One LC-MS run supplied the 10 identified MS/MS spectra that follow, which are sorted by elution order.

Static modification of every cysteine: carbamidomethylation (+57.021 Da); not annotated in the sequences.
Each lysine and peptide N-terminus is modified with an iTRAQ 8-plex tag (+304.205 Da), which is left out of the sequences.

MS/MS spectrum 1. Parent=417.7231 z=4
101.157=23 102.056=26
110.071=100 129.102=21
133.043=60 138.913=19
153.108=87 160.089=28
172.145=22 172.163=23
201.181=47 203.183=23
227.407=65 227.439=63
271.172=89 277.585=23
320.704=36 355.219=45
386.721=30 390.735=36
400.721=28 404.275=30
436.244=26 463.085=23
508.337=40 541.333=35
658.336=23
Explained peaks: 110.07 imm(H) | 271.17 b2 2+ | 133.04 imm(C(cam)) | 508.34 y2 | 320.70 b3 2+ | 541.33 b2 | 404.28 b1 | 400.72 b4 2+ | 436.24 b5 2+
Top candidate: VHVCAECGK 99%

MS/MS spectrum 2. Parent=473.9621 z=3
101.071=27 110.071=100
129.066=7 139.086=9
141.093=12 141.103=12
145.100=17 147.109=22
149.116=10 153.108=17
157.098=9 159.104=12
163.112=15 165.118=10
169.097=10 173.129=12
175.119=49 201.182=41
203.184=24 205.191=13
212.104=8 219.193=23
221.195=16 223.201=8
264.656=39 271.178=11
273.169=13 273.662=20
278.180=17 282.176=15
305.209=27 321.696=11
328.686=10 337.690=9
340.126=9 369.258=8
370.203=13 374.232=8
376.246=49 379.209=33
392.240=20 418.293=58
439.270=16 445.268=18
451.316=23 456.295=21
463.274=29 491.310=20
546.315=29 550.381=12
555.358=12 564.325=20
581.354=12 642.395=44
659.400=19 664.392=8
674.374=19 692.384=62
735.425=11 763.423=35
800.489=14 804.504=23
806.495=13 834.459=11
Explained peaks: 110.07 imm(H) | 418.29 b1 | 642.40 b3 | 379.21 b4 2+ | 305.21 whole tag | 451.32 y1 | 278.18 b2 2+ | 370.20 b4-H2O 2+ | 555.36 b2 | 550.38 y2 | 321.70 b3 2+ | 340.13 int(HSD)
Top candidate: IHSDIVK 90%

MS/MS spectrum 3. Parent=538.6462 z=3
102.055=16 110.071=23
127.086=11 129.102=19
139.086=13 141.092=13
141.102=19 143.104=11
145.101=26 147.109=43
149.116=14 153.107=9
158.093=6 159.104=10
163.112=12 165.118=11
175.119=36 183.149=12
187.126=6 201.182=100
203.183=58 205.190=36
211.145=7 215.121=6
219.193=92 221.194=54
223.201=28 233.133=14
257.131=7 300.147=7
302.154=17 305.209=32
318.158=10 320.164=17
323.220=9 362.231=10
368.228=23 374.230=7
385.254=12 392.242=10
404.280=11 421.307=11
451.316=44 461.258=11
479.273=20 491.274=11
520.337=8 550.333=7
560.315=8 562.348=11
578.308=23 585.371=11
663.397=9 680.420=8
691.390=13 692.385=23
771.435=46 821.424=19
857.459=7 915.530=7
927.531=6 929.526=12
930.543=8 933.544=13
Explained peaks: 451.32 y1 | 305.21 whole tag | 692.39 b4 | 479.27 b2 | 821.42 b5 | 102.06 imm(E) | 562.35 y2-NH3 | 461.26 b2-H2O | 392.24 b1 | 663.40 y3-NH3 | 680.42 y3
Top candidate: SSVNELTQK 90%

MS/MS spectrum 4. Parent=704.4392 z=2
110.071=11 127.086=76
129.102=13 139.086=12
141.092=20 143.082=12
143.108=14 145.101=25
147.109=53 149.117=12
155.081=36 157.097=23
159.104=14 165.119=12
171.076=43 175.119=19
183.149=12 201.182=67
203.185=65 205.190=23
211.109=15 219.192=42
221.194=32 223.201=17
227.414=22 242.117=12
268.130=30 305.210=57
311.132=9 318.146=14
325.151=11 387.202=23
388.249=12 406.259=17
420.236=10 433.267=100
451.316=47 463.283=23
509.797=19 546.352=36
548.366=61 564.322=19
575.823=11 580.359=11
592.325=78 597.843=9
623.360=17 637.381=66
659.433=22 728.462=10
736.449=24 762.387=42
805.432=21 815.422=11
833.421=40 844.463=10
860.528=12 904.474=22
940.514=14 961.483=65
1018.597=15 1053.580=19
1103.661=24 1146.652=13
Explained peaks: 433.27 b1 | 548.37 y2 | 305.21 whole tag | 451.32 y1 | 546.35 b2 | 659.43 b3 | 728.46 b4-H2O
Top candidate: QILSNPK 90%

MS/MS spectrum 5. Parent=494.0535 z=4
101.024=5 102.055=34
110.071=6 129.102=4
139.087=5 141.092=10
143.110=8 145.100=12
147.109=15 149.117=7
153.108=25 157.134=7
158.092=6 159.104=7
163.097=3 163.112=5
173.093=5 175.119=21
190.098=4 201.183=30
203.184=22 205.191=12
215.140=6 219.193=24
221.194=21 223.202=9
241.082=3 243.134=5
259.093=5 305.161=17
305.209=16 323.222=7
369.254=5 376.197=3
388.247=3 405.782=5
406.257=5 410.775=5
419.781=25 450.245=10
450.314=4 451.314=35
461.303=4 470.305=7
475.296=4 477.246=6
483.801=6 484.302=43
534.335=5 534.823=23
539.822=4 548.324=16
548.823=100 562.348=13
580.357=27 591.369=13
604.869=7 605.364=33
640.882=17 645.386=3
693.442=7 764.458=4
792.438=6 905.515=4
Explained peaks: 548.82 b4 2+ | 484.30 b3 2+ | 451.31 y1 | 102.06 imm(E) | 605.36 b5 2+ | 580.36 y2 | 419.78 b2 2+ | 640.88 b6 2+ | 305.21 whole tag | 562.35 y2-H2O | 693.44 y3 | 406.26 b1 | 410.78 b2-H2O 2+ | 475.30 b3-H2O 2+ | 539.82 b4-H2O 2+
Top candidate: TKEELALEK 99%

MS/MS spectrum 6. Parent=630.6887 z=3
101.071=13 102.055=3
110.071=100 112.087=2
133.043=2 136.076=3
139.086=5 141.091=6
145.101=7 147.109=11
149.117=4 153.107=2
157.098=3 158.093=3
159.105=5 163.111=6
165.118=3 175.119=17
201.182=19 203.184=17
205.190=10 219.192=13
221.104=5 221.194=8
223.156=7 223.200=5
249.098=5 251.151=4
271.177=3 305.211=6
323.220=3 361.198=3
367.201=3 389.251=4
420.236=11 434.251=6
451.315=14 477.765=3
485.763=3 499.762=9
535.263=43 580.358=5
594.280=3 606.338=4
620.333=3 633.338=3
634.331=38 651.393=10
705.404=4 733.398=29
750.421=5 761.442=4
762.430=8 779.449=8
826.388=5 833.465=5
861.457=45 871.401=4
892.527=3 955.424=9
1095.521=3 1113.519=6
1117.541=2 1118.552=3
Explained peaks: 110.07 imm(H) | 861.46 b5 | 535.26 b2 | 634.33 b3 | 733.40 b4 | 451.32 y1 | 101.07 imm(Q) | 420.24 b1 | 651.39 y3 | 499.76 b6 2+ | 779.45 y4 | 762.43 y4-NH3 | 305.21 whole tag | 833.47 a5 | 580.36 y2 | 606.34 a3 | 761.44 y4-H2O | 705.40 a4 | 251.15 int(HI) | 892.53 y5 | 620.33 b8 2+ | 102.06 imm(E)
Top candidate: DDVVQHIQAEK 99%

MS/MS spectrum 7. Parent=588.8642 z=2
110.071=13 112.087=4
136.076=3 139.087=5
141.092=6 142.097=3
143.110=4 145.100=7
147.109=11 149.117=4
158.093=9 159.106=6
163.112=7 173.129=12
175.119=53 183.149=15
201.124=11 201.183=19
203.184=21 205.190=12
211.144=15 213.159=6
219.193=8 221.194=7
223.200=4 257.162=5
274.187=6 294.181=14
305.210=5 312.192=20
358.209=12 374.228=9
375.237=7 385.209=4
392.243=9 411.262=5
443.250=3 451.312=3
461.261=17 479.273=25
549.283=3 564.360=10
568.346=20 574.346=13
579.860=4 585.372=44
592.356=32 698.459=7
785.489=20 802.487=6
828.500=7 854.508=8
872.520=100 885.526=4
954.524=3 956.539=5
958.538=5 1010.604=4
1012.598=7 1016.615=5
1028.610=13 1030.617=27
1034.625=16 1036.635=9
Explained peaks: 175.12 y1 | 585.37 y5 | 592.36 b3 | 479.27 b2 | 785.49 y7 | 568.35 y5-NH3 | 312.19 int(PIT) | 461.26 b2-H2O | 294.18 int(PIT-H2O) | 574.35 b3-H2O | 358.21 y3-NH3 | 564.36 a3 | 392.24 b1 | 158.09 y1-NH3 | 698.46 y6 | 375.24 y3 | 274.19 y2 | 802.49 b5 | 305.21 whole tag | 411.26 int(SIPI) | 257.16 y2-NH3 | 112.09 imm(R-NH3) | 885.53 b6-H2O | 579.86 parent-H2O 2+
Top candidate: SSIPITVR 99%

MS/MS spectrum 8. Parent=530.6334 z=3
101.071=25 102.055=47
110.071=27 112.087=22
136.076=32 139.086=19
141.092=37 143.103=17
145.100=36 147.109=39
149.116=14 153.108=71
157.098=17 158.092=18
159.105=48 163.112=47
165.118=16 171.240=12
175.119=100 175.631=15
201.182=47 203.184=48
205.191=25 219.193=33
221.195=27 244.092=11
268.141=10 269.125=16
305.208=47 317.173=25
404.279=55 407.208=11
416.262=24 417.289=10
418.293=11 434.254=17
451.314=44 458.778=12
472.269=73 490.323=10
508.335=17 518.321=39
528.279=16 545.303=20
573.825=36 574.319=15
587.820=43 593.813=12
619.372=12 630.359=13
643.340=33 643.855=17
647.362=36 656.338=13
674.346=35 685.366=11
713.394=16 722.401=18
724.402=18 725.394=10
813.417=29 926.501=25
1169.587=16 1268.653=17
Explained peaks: 175.12 y1 | 472.27 y7 2+ | 404.28 b1 | 102.06 imm(E) | 587.82 b7 2+ | 518.32 b2 | 647.36 b3 | 674.35 y5 | 813.42 y6-NH3 | 101.07 imm(Q) | 926.50 y7-NH3 | 416.26 y3 | 112.09 imm(R-NH3) | 545.30 y4 | 158.09 y1-NH3 | 1169.59 y9-NH3 | 528.28 y4-NH3 | 656.34 y5-H2O | 593.81 y9 2+ | 619.37 a3 | 458.78 b5 2+ | 407.21 y6-NH3 2+ | 490.32 a2
Top candidate: VNELREELQR 99%

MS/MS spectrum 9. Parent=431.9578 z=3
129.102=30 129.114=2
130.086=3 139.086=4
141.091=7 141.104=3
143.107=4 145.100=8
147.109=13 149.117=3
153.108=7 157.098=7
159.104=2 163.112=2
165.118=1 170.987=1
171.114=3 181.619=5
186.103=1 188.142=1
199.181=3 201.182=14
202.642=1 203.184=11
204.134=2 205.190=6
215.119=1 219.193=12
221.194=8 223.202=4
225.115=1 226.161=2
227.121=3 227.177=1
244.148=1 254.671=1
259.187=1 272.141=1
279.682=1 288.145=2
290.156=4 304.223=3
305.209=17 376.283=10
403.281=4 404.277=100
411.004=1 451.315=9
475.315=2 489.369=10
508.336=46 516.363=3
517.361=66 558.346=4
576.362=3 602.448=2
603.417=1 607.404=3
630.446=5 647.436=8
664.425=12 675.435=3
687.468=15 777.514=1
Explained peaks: 404.28 b1 | 517.36 b2 | 508.34 y2 | 129.10 int(GV-CO) | 305.21 whole tag | 687.47 b4 | 664.43 y4 | 376.28 a1 | 489.37 a2 | 451.32 y1 | 647.44 parent 2+ | 157.10 int(GV) | 630.45 b3 | 607.40 y3 | 602.45 a3 | 226.16 y1 2+ | 254.67 y2 2+ | 777.51 y5
Top candidate: VLIGVGK 95%

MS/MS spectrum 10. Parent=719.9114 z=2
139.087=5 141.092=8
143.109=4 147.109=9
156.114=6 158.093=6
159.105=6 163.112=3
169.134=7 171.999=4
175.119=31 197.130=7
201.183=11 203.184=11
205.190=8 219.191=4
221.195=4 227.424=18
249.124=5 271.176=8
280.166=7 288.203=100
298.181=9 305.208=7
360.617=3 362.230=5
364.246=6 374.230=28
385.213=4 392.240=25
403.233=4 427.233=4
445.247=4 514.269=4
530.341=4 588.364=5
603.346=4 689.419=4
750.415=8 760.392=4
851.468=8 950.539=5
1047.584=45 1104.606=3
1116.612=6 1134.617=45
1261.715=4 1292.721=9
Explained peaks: 288.20 y2 | 1047.58 y9 | 175.12 y1 | 392.24 b1 | 851.47 y7 | 750.42 y6 | 271.18 y2-NH3 | 169.13 int(PV-CO) | 197.13 int(PV) | 364.25 a1 | 158.09 y1-NH3 | 950.54 y8 | 588.36 b3 | 249.12 int(TF) | 445.25 int(PVTF) | 385.21 y3-H2O | 403.23 y3 | 689.42 b4 | 603.35 y5
Top candidate: SPVTFLSDLR 99%

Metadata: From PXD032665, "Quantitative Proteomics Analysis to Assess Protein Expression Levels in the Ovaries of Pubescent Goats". Sample organism: Capra hircus. The digest was prepared with trypsin. Source instrument: Q Exactive HF.